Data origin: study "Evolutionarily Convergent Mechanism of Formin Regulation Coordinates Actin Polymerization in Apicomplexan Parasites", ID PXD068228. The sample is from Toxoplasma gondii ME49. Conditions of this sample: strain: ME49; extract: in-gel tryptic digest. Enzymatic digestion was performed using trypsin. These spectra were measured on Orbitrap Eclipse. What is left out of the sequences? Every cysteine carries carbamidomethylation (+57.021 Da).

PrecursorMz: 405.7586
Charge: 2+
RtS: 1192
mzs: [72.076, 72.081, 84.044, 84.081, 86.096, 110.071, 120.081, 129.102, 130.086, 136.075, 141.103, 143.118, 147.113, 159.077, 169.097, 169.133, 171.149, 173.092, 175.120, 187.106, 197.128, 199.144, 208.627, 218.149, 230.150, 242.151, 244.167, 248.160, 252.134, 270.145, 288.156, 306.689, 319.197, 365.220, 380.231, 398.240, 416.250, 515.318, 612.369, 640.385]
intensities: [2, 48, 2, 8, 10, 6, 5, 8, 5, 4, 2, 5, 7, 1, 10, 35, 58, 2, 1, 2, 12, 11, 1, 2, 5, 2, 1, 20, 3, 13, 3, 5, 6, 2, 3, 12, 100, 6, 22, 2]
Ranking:
1) VVPVPATK - 0.99
Elemental formula: C38H67N9O10 | Error: +1.9 ppm | Matched intensity: 89% | Backbone bonds with an ion: 6 of 7 | Taxon: Toxoplasma gondii | Order taken from the database: none
Peak assignments: {"147.113": "y1 +K", "248.160": "y2 +T", "319.197": "y3 +A", "416.250": "y4 +P", "208.627": "y4++", "515.318": "y5 +V", "612.369": "y6 +P", "306.689": "y6++", "199.144": "b2 +VV", "129.102": "y1-H2O", "130.086": "y1-NH3", "230.150": "y2-H2O", "398.240": "y4-H2O", "171.149": "a2", "141.103": "internal-PA-CO", "169.097": "internal-PA", "169.133": "internal-VP-CO", "173.092": "internal-AT", "197.128": "internal-VP", "252.134": "internal-PAT-H2O", "270.145": "internal-PAT", "365.220": "internal-PVPA", "72.081": "imm. V", "84.081": "imm. K-NH3"}